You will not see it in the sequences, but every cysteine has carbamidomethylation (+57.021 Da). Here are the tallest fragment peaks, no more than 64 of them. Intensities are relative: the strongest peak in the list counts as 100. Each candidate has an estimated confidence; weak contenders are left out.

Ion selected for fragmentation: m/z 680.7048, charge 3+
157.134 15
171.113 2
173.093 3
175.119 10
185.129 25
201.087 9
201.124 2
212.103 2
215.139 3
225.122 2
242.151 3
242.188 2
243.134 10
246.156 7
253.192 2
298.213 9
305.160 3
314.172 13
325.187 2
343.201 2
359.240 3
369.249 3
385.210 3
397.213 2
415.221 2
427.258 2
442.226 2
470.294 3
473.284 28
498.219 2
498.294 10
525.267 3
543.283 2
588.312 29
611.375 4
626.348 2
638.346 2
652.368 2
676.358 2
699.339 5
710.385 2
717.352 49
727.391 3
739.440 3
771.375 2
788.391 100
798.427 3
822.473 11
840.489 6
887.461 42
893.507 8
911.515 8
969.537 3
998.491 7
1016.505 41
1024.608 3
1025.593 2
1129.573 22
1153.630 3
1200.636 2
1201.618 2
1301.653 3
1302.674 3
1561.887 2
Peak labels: 175.119 [y1]; 246.156 [y2]; 359.240 [y3]; 473.284 [y4]; 588.312 [y5]; 717.352 [y6]; 788.391 [y7]; 887.461 [y8]; 1016.505 [y9]; 1129.573 [y10]; 1200.636 [y11]; 1301.653 [y12]; 185.129 [b2]; 298.213 [b3]; 369.249 [b4]; 498.294 [b5]; 611.375 [b6]; 739.440 [b7]; 840.489 [b8]; 911.515 [b9]; 1024.608 [b10]; 1153.630 [b11]; 699.339 [y6-H2O]; 771.375 [y7-NH3]; 998.491 [y9-H2O]; 822.473 [b8-H2O]; 893.507 [b9-H2O]; 157.134 [a2]; 171.113 [internal VA]; 173.093 [internal TA]; 201.087 [internal AE]; 215.139 [internal EL-CO]; 225.122 [internal EL-H2O]; 242.151 [internal LQ]; 243.134 [internal EL]; 314.172 [internal LAE]; 385.210 [internal ALAE]; 415.221 [internal TALE]; 427.258 [internal LAEL]
Hits:
  LALAELQTALEVAEDNLAR	confident
Molecular formula: C88H150N24O31 | Monoisotopic mass: 2039.0899 Da | Mass error: +1.3 ppm | Intensity explained: 90% | Cleavages seen: 17 of 18 | Neutral mass: 2039.093 Da | Order not fixed by the main ion series: L1-A2

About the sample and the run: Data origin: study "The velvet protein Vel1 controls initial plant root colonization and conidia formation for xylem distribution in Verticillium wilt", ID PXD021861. Derived from Verticillium dahliae JR2. Sample details: strain: JR2; material: mycelium; medium: potato dextrose medium; time: 72 h growth; extract: GFP-Trap affinity pull-down. The digestion used trypsin. Instrument used: Q Exactive HF. Fragment m/z values are singly charged equivalents where a charge could be assigned, and as recorded otherwise.